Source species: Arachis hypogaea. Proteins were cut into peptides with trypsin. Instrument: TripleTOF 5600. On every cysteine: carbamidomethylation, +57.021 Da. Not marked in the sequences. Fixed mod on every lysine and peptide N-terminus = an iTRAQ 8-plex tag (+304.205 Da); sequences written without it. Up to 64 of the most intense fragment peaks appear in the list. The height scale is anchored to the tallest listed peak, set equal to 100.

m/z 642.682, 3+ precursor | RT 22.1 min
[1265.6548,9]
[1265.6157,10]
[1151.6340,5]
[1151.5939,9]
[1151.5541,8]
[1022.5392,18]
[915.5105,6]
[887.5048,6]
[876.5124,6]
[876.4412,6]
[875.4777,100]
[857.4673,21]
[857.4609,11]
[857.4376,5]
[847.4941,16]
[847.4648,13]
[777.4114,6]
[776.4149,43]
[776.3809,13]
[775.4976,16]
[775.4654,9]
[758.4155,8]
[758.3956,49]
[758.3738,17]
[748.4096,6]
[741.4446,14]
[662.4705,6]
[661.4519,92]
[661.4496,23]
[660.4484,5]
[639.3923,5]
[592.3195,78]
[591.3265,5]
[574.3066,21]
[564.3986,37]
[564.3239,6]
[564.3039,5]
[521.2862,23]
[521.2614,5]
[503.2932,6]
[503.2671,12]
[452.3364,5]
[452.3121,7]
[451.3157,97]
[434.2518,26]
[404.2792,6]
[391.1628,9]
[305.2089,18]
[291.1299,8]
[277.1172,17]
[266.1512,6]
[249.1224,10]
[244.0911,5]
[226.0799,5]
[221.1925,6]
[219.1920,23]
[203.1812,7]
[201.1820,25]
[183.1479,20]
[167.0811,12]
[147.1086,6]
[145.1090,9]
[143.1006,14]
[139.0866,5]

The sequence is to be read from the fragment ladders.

Precursor (3+) at m/z 642.682: neutral mass 1925.024 Da.

y series, reading in from the C-terminus, initial value water plus a proton (19.018):
y1 451.3157: +432.2979 = K(+304.21)
y2 564.3986: +113.0829 = L/I
y3 661.4519: +97.0533 = P
y4 775.4976: +114.0457 = N
Step from the final y ion to the whole peptide (MH+): 1150.53 = a gap, left open

The b series is read from the N-terminus and starts from a proton (1.007):
b1 434.2518: +433.2445 = E with the terminal +304.21
b2 521.2862: +87.0344 = S
b3 592.3195: +71.0333 = A
b5 776.4149: +184.0954 = possibly P + S
b6 875.4777: +99.0628 = V
b7 1022.5392: +147.0615 = F
b8 1151.5939: +129.0547 = E

Reading, N- to C-terminus: ESA[gap 184.0954]VFENPLK (unresolved stretches are given as masses). Read L as L or I.

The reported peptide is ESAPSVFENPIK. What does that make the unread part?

The gap of 184.0954 is PS, calculated 184.085.
The whole peptide comes to 1925.072 Da, against 1925.024 measured.

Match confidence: secure
Ions assigned: 451.3157 (y1) | 564.3986 (y2) | 661.4519 (y3) | 775.4976 (y4) | 434.2518 (b1) | 521.2862 (b2) | 592.3195 (b3) | 776.4149 (b5) | 875.4777 (b6) | 1022.5392 (b7) | 1151.5939 (b8) | 1265.6157 (b9) | 887.5048 (y5-NH3) | 503.2671 (b2-H2O) | 574.3066 (b3-H2O) | 758.3956 (b5-H2O) | 857.4673 (b6-H2O) | 564.3239 (a3) | 748.4096 (a5) | 226.0799 (internal-EN-H2O) | 244.0911 (internal-EN) | 249.1224 (internal-FE-CO) | 277.1172 (internal-FE) | 391.1628 (internal-FEN) | 305.2089 (tag ion) | 452.3121 (y1 M+1) | 777.4114 (b5 M+1)